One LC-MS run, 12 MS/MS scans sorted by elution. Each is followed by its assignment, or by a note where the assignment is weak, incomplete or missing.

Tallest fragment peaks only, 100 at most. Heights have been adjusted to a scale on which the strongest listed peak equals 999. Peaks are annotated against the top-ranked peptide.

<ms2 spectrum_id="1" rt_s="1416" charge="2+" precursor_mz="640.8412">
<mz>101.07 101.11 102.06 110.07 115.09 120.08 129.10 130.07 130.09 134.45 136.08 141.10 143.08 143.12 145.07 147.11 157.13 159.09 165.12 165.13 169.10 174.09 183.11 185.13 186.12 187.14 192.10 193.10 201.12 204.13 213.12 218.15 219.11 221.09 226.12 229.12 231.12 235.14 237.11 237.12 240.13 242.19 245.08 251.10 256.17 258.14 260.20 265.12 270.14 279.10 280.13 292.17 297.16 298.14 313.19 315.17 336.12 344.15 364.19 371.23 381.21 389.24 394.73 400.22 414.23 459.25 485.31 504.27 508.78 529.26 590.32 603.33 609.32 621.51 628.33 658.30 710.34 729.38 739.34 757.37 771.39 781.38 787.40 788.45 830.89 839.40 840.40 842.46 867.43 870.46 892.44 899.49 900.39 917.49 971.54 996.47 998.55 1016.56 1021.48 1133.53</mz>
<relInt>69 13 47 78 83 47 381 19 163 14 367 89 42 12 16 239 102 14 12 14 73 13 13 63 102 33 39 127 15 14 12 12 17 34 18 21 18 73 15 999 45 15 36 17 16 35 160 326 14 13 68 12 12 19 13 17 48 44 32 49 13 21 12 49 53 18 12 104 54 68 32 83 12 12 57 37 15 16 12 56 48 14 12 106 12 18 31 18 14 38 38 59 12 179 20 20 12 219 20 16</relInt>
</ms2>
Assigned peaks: 147.11 y1 | 260.20 y2 | 389.24 y3 | 504.27 y4 | 603.33 y5 | 788.45 y6 | 394.73 y6^2 | 917.49 y7 | 459.25 y7^2 | 1016.56 y8 | 508.78 y8^2 | 590.32 y9^2 | 265.12 b2 | 364.19 b3 | 892.44 b7 | 1021.48 b8 | 129.10 y1-18 | 130.09 y1-17 | 242.19 y2-18 | 371.23 y3-18 | 899.49 y7-18 | 998.55 y8-18 | 237.12 a2 | 201.12 internal VE-28 | 229.12 internal VE | 245.08 internal DE | 297.16 internal EK[Carbamidomethyl]-18 | 315.17 internal EK[Carbamidomethyl] | 344.15 internal VDE | 400.22 internal K[Carbamidomethyl]VD | 414.23 internal VEK[Carbamidomethyl] | 529.26 internal EK[Carbamidomethyl]VD | 101.11 imm(K) | 102.06 imm(E) | 136.08 imm(Y)
Proposed peptides:
1. TYVEK[Carbamidomethyl]VDELK: fairly high
Formula: C57H93N13O20
Precursor mass error: +1.5 ppm
Bonds covered: 9 of 9
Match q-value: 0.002

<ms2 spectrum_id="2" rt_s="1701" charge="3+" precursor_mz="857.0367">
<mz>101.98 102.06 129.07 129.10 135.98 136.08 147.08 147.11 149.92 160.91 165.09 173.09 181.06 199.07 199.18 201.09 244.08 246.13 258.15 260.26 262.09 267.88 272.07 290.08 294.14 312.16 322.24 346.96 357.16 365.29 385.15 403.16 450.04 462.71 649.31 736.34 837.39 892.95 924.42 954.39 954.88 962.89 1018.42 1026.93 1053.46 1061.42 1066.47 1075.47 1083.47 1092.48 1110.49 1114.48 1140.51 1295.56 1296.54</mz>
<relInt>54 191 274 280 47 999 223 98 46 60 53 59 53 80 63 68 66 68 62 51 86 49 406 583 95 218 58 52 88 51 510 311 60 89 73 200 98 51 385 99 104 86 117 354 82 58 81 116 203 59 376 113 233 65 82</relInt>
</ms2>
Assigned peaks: 147.11 y1 | 649.31 y5 | 736.34 y6 | 837.39 y7 | 924.42 y8 | 462.71 y8^2 | 1053.46 y9 | 1110.49 y10 | 962.89 y16^2 | 1026.93 y17^2 | 1083.47 y18^2 | 290.08 b2 | 403.16 b3 | 1075.47 b8 | 1295.56 b10 | 129.10 y1-18 | 258.15 y2-18 | 1092.48 y10-18 | 954.39 y16-17^2 | 1018.42 y17-17^2 | 272.07 b2-18 | 385.15 b3-18 | 1114.48 b9-18 | 102.06 a1 | 262.09 a2 | 136.08 imm(Y)
Proposed peptides:
1. EC[Carbamidomethyl]LLQC[Carbamidomethyl]RDGYYGESTSGRC[Carbamidomethyl]EK isolated at M+1: high
Formula: C103H162N32O39S3
Bonds covered: 13 of 20
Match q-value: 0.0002

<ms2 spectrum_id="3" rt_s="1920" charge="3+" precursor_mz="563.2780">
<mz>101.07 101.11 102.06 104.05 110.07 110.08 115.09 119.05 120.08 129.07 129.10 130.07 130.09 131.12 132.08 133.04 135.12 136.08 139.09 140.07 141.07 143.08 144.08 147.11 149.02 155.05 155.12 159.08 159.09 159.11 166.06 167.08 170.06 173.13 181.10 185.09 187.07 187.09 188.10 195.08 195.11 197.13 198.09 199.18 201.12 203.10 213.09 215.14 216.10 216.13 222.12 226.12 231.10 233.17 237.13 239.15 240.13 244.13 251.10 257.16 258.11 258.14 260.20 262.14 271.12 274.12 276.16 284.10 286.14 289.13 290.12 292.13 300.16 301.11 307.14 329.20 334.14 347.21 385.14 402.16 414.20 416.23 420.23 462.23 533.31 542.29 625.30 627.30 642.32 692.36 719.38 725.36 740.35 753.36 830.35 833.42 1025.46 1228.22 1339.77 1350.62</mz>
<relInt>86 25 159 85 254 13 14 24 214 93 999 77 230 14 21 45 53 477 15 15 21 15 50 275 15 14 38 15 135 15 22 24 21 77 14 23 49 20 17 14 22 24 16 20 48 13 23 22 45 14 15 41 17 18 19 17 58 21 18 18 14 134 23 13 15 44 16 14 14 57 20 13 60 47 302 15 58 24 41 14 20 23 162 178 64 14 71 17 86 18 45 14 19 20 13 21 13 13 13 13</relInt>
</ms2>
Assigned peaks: 147.11 y1 | 307.14 y2 | 420.23 y3 | 533.31 y4 | 719.38 y6 | 833.42 y7 | 347.21 b3 | 462.23 b4 | 625.30 b5 | 753.36 b6 | 1025.46 b9 | 129.10 y1-18 | 130.09 y1-17 | 289.13 y2-18 | 290.12 y2-17 | 329.20 b3-18 | 101.11 a1 | 725.36 a6 | 300.16 internal GEI | 301.11 internal NGE | 334.14 internal FAD | 402.16 internal TNGE | 414.20 internal NGEI | 101.07 imm(Q) | 102.06 imm(E) | 120.08 imm(F) | 133.04 imm(C(cam)) | 136.08 imm(Y)
Proposed peptides:
1. KFADYQTNGEIIC[Carbamidomethyl]K isolated at M+1: high
Formula: C74H115N19O24S
Bonds covered: 11 of 13
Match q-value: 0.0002

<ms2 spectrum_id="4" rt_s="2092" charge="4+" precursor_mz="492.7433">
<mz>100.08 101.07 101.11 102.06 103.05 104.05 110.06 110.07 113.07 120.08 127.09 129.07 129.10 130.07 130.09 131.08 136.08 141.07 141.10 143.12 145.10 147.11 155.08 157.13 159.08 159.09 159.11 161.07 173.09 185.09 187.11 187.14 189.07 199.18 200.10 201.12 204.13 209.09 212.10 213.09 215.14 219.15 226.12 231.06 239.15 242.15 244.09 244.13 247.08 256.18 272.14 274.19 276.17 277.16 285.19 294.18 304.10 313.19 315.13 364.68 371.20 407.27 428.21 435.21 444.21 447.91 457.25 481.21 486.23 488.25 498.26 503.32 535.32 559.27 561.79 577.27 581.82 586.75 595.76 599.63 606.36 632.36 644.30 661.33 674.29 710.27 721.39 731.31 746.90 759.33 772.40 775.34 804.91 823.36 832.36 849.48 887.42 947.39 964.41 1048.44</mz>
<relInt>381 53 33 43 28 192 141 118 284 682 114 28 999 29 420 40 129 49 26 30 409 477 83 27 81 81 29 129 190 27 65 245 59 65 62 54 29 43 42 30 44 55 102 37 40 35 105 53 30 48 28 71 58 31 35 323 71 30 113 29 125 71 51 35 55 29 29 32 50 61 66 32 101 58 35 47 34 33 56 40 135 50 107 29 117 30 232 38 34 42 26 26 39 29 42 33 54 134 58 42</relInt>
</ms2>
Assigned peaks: 147.11 y1 | 294.18 y2 | 407.27 y3 | 204.13 y3^2 | 535.32 y5 | 606.36 y6 | 721.39 y7 | 849.48 y8 | 561.79 y11^2 | 746.90 y14^2 | 498.26 y14^3 | 173.09 b2 | 129.10 y1-18 | 130.09 y1-17 | 276.17 y2-18 | 277.16 y2-17 | 155.08 b2-18 | 212.10 b3-18 | 145.10 a2 | 200.10 internal AGA | 242.15 internal GAL | 244.09 internal DAG | 304.10 internal GMD | 313.19 internal AGAL | 315.13 internal DAGA | 371.20 internal DVR | 486.23 internal DVRN[Deamidated] | 101.11 imm(K) | 104.05 imm(M) | 120.08 imm(F)
Proposed peptides:
1. ATGMDVRN[Deamidated]GTDKDAGALFK: fairly high
Formula: C82H134N24O30S
Precursor mass error: +1.1 ppm
Bonds covered: 10 of 18

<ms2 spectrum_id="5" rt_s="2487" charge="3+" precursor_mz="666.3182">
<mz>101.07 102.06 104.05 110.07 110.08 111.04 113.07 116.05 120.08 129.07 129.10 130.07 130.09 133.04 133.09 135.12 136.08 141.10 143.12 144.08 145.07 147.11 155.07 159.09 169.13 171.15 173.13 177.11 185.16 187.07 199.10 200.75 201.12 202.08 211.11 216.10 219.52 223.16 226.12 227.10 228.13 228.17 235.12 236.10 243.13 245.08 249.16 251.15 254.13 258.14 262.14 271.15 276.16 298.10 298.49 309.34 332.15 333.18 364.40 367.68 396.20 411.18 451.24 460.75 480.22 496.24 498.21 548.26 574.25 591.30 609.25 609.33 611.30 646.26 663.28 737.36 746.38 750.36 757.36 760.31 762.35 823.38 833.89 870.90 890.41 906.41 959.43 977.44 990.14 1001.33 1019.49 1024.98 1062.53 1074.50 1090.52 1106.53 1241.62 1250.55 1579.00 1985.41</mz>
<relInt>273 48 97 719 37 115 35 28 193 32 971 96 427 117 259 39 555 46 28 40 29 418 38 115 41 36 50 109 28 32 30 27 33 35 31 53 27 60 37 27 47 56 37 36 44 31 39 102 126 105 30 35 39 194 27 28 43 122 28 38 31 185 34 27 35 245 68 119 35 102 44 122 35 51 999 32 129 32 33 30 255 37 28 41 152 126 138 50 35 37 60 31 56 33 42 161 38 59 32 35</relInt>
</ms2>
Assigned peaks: 147.11 y1 | 276.16 y2 | 333.18 y3 | 496.24 y4 | 609.33 y5 | 746.38 y6 | 906.41 y7 | 1019.49 y8 | 1106.53 y9 | 271.15 b2 | 548.26 b4 | 663.28 b5 | 332.15 b5^2 | 762.35 b6 | 890.41 b7 | 977.44 b8 | 1090.52 b9 | 1250.55 b10 | 129.10 y1-18 | 130.09 y1-17 | 258.14 y2-18 | 130.07 y2-17^2 | 254.13 b2-17 | 646.26 b5-17 | 959.43 b8-18 | 480.22 b8-18^2 | 823.38 b13-18^2 | 1062.53 a9 | 173.13 internal SL-28 | 187.07 internal GE | 201.12 internal SL | 216.10 internal QS | 223.16 internal HL-28 | 228.13 internal VQ | 251.15 internal HL | 298.10 internal C[Carbamidomethyl]H | 411.18 internal LC[Carbamidomethyl]H | 498.21 internal SLC[Carbamidomethyl]H | 574.25 internal C[Carbamidomethyl]HLY | 101.07 imm(Q) | 102.06 imm(E) | 110.07 imm(H) | 133.04 imm(C(cam)) | 136.08 imm(Y)
Proposed peptides:
1. NRYNDVQSLC[Carbamidomethyl]HLYGEK isolated at M+1: high
Formula: C85H130N26O28S
Bonds covered: 13 of 15
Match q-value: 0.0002

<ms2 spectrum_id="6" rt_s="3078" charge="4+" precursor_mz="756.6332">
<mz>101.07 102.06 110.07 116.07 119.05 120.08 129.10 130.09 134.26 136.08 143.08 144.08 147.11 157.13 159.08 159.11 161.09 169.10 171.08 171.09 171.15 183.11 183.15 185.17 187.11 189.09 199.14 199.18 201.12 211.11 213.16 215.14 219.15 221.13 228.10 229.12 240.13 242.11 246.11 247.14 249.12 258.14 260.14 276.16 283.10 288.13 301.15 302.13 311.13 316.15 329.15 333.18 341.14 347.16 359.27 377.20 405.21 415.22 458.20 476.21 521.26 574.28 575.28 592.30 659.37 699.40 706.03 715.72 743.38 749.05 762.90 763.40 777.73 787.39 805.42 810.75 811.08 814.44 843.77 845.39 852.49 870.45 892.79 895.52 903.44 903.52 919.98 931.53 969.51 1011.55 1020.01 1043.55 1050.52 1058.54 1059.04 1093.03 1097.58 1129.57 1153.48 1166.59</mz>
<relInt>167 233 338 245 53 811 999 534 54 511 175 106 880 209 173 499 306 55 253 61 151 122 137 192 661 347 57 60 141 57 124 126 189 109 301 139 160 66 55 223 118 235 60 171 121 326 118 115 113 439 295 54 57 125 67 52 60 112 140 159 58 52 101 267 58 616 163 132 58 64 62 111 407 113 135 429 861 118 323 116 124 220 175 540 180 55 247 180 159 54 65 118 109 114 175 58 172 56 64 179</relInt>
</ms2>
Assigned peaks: 147.11 y1 | 276.16 y2 | 377.20 y3 | 521.26 y5 | 592.30 y6 | 903.44 y9 | 1059.04 y20^2 | 749.05 y21^3 | 1166.59 y22^2 | 811.08 y23^3 | 189.09 b2 | 246.11 b3 | 347.16 b4 | 129.10 y1-18 | 130.09 y1-17 | 258.14 y2-18 | 574.28 y6-18 | 288.13 y6-17^2 | 1050.52 y20-17^2 | 171.08 b2-18 | 228.10 b3-18 | 329.15 b4-18 | 476.21 b5-18 | 575.28 b6-18 | 161.09 a2 | 405.21 internal GTFV | 101.07 imm(Q) | 102.06 imm(E) | 120.08 imm(F) | 136.08 imm(Y)
Proposed peptides:
1. STGTFVVSQPLN[Deamidated]YRGGARVEPVDASGTEK: low
2. STGTFVVSQ[Deamidated]PLNYRGGARVEPVDASGTEK: very low
These differ only in where the modification sits.

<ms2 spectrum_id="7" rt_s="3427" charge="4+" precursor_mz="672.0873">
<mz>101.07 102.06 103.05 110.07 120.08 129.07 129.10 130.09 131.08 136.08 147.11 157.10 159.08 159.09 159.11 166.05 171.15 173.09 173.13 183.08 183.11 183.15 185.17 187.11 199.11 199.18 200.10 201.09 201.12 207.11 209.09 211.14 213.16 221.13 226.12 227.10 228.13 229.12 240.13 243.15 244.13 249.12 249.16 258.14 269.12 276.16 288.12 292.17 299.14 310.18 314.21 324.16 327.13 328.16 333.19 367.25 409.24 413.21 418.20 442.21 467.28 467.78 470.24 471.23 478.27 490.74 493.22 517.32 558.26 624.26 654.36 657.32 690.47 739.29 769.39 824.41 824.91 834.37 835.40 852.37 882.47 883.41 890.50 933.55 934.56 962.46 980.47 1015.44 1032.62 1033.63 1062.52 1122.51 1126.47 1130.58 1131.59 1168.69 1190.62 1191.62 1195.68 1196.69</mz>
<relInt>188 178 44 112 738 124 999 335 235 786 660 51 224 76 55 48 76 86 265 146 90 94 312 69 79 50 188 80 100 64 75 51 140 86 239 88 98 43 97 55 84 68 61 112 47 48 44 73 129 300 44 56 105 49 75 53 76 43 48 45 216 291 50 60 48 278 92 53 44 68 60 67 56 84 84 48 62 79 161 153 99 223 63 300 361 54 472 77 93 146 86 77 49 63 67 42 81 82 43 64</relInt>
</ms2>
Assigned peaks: 147.11 y1 | 276.16 y2 | 657.32 y5 | 883.41 y7 | 442.21 y7^2 | 980.47 y8 | 490.74 y8^2 | 129.07 b2 | 228.13 b3 | 129.10 y1-18 | 130.09 y1-17 | 258.14 y2-18 | 962.46 y8-18 | 101.07 a2 | 226.12 internal GVS-18 | 244.13 internal GVS | 288.12 internal SAE | 324.16 internal PPE | 471.23 internal PPEF | 558.26 internal PPEFS | 102.06 imm(E) | 120.08 imm(F) | 136.08 imm(Y)
Proposed peptides:
1. AGVSAEPTTRTYDLNKPPEFSFEK isolated at M+1: fairly high
Formula: C120H182N30O40
Bonds covered: 7 of 23
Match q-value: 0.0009

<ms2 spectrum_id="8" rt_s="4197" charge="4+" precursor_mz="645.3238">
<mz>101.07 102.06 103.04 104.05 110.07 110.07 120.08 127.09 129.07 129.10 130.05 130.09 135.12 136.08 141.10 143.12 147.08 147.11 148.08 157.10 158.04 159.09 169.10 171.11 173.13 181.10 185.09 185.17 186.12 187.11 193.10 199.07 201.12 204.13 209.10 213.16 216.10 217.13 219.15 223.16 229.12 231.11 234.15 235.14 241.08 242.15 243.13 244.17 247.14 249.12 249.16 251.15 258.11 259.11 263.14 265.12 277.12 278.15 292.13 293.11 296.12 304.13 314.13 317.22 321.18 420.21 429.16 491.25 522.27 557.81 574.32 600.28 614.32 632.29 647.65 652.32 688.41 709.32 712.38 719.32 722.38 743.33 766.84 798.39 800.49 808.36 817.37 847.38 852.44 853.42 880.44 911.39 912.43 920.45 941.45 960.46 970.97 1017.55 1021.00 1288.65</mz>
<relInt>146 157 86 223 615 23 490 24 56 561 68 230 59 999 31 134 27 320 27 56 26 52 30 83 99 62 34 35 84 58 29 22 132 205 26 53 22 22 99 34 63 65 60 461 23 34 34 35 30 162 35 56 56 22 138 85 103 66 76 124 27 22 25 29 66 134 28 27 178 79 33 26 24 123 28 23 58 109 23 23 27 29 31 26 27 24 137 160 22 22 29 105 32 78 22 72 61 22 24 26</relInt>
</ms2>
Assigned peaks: 147.11 y1 | 204.13 y2 | 420.21 y4 | 632.29 y6 | 719.32 y7 | 847.38 y9 | 960.46 y10 | 920.45 y18^2 | 970.97 y19^2 | 647.65 y19^3 | 263.14 b2 | 129.10 y1-18 | 130.09 y1-17 | 186.12 y2-18 | 187.11 y2-17 | 235.14 a2 | 101.07 internal GA-28 | 129.07 internal GA | 143.12 internal LG-28 | 157.10 internal SP-28 | 171.11 internal LG | 173.13 internal VT-28 | 185.09 internal SP | 201.12 internal VT | 216.10 internal GAS | 219.15 internal FV-28 | 223.16 internal HL-28 | 242.15 internal LGA | 247.14 internal FV | 249.12 internal EF-28 | 251.15 internal HL | 259.11 internal EF-18 | 265.12 internal YE-28 | 277.12 internal EF | 293.11 internal YE | 296.12 internal PDT-18 | 314.13 internal PDT | 429.16 internal PDTN[Deamidated] | 102.06 imm(E) | 110.07 imm(H) | 120.08 imm(F) | 136.08 imm(Y)
Proposed peptides:
1. VYEFVTPGARDFVHLGASPDTN[Deamidated]GK: fairly high
Formula: C116H172N30O37
Precursor mass error: +6.2 ppm
Bonds covered: 10 of 23
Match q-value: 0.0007

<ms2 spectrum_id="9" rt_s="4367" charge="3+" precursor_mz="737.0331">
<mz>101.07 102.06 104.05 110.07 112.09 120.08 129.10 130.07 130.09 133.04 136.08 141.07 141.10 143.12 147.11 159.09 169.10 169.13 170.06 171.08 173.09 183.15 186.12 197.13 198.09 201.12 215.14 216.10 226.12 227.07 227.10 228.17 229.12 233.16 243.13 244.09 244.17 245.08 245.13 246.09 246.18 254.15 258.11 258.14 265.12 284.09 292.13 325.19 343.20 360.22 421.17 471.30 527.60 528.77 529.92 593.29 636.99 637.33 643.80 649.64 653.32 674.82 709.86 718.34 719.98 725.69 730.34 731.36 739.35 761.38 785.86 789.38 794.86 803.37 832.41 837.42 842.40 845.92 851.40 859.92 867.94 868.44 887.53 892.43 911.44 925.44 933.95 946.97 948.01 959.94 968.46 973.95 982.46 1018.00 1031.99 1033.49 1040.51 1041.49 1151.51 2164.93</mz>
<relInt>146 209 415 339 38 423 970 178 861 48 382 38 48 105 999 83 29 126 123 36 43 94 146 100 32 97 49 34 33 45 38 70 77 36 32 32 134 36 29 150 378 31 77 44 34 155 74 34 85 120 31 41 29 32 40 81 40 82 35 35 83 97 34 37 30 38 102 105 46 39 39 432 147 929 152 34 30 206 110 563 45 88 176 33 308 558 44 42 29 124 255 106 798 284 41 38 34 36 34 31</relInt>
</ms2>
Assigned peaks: 147.11 y1 | 246.18 y2 | 360.22 y3 | 244.09 b2 | 528.77 b8^2 | 593.29 b9^2 | 674.82 b10^2 | 803.37 b12^2 | 859.92 b13^2 | 925.44 b14^2 | 982.46 b15^2 | 1031.99 b16^2 | 129.10 y1-18 | 130.09 y1-17 | 228.17 y2-18 | 343.20 y3-17 | 227.07 b2-17 | 730.34 b11-17^2 | 794.86 b12-17^2 | 851.40 b13-17^2 | 973.95 b15-17^2 | 101.07 a1 | 216.10 a2 | 731.36 parent-17^3 | 215.14 internal EL-28 | 243.13 internal EL | 245.13 internal LM | 246.09 internal MN | 258.11 internal QE | 292.13 internal YQ | 421.17 internal EYQ | 102.06 imm(E) | 104.05 imm(M) | 112.09 imm(R-17) | 136.08 imm(Y)
Proposed peptides:
1. QDM[Carbamidomethyl]ARQLREYQELMNVK: very low

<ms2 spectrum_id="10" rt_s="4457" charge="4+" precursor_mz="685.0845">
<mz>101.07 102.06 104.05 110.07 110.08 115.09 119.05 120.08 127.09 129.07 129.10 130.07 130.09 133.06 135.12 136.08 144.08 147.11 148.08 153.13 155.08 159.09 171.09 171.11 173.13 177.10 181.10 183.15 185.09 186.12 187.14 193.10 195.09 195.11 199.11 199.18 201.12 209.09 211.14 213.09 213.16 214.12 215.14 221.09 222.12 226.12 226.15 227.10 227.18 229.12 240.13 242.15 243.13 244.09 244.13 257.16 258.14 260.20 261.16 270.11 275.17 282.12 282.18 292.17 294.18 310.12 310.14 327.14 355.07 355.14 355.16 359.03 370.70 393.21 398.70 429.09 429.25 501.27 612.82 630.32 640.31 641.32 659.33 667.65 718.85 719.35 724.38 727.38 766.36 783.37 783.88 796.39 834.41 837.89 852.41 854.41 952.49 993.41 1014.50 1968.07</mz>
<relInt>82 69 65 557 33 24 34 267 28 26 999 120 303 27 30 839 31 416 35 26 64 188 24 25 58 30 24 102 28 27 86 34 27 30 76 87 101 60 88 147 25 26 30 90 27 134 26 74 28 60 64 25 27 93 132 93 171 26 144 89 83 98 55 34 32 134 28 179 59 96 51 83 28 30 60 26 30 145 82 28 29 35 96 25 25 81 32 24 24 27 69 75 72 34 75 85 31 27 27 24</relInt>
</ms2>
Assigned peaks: 147.11 y1 | 275.17 y2 | 501.27 y4 | 659.33 y6 | 796.39 y7 | 398.70 y7^2 | 1014.50 y9 | 612.82 y11^2 | 221.09 b2 | 993.41 b8 | 129.10 y1-18 | 130.09 y1-17 | 257.16 y2-18 | 258.14 y2-17 | 641.32 y6-18 | 193.10 a2 | 270.11 internal GPD | 282.18 internal PLA | 355.16 internal PEQ | 429.25 internal PLAF | 101.07 imm(Q) | 102.06 imm(E) | 104.05 imm(M) | 110.07 imm(H) | 120.08 imm(F) | 136.08 imm(Y) | 159.09 imm(W)
Proposed peptides:
1. YGPDWKDMYKVEPLAFHGTPEQK isolated at M+1: fairly high
Formula: C127H182N30O36S
Bonds covered: 9 of 22
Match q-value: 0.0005

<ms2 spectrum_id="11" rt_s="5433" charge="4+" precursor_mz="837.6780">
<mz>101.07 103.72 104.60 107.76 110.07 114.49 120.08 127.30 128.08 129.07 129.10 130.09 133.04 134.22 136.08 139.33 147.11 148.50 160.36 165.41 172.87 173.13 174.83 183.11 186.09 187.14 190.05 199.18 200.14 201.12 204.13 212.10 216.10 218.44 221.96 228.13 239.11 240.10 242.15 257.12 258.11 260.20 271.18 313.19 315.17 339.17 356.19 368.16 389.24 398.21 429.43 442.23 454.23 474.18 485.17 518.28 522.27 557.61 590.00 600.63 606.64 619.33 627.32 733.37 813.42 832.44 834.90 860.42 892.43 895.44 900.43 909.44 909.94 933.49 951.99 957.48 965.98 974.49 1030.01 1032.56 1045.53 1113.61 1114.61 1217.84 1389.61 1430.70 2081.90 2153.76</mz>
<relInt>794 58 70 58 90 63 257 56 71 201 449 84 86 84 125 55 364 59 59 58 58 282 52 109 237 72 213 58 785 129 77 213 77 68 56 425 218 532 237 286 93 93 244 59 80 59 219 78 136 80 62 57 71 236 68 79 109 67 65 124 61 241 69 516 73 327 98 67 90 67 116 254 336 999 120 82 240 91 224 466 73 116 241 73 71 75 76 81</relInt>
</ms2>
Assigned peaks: 147.11 y1 | 260.20 y2 | 389.24 y3 | 518.28 y4 | 619.33 y5 | 733.37 y6 | 832.44 y7 | 933.49 y8 | 1032.56 y9 | 228.13 b2 | 356.19 b3 | 813.42 b7 | 909.44 b15^2 | 606.64 b15^3 | 965.98 b16^2 | 1030.01 b17^2 | 129.10 y1-18 | 130.09 y1-17 | 339.17 b3-17 | 398.21 b7-18^2 | 900.43 b15-18^2 | 957.48 b16-17^2 | 200.14 a2 | 173.13 internal VT-28 | 183.11 internal VT-18 | 201.12 internal VT | 216.10 internal QS | 240.10 internal QE-18 | 242.15 internal LQ | 257.12 internal QQ | 258.11 internal QE | 315.17 internal TVN | 442.23 internal LQEA | 474.18 internal NTEE | 101.07 imm(Q) | 120.08 imm(F) | 909.94 b15^2 isotope
Proposed peptides:
1. NLQEAKEQFERQSQTLQQQVTVNTEELK isolated at M+1: high
Formula: C141H232N42O52
Bonds covered: 15 of 27
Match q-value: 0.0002

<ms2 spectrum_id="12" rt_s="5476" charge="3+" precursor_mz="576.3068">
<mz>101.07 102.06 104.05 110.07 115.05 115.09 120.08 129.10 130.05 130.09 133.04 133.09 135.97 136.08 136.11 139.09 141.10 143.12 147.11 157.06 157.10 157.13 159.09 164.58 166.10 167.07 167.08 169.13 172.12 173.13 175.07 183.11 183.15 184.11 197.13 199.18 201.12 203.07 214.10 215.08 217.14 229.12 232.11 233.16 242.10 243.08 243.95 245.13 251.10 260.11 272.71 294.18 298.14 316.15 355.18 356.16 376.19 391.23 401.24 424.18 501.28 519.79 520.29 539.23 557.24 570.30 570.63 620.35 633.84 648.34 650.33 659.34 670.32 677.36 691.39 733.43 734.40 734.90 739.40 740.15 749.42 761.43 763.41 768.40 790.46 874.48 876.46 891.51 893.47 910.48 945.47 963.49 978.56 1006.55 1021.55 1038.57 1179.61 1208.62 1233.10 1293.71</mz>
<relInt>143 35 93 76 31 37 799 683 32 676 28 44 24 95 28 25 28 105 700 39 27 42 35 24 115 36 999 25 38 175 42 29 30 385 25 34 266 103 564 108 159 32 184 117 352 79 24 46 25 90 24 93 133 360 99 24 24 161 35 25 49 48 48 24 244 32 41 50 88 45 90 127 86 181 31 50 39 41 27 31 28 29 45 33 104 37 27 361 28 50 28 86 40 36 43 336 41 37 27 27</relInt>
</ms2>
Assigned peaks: 147.11 y1 | 294.18 y2 | 391.23 y3 | 691.39 y6 | 790.46 y7 | 891.51 y8 | 1038.57 y9 | 519.79 y9^2 | 633.84 y11^2 | 677.36 y12^2 | 260.11 b2 | 129.10 y1-18 | 130.09 y1-17 | 874.48 y8-17 | 1021.55 y9-17 | 242.10 b2-18 | 243.08 b2-17 | 355.18 b3-18 | 356.16 b3-17 | 557.24 b5-18 | 670.32 b6-18 | 659.34 b12-18^2 | 101.07 a1 | 232.11 a2 | 570.30 parent-17^3 | 173.13 internal LS-28 | 175.07 internal SD-28 | 183.11 internal LS-18 | 201.12 internal LS | 203.07 internal SD | 217.14 internal ML-28 | 229.12 internal DL | 245.13 internal ML | 298.14 internal LSD-18 | 316.15 internal LSD | 376.19 internal DLF | 104.05 imm(M) | 120.08 imm(F) | 520.29 y9^2 isotope | 570.63 parent-17^3 isotope
Proposed peptides:
1. QMLSDLFTVRGSPFK isolated at M+1: high
Formula: C78H124N20O22S
Bonds covered: 10 of 14
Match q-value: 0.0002

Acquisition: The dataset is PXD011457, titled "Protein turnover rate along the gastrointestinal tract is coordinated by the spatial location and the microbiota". The sample analysed here came from Mus musculus. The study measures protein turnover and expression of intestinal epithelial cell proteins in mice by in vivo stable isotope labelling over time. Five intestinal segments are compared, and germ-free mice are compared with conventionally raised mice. Sample conditions: fraction: SAX fraction pH 3. enzyme=trypsin. The fragments were produced by HCD.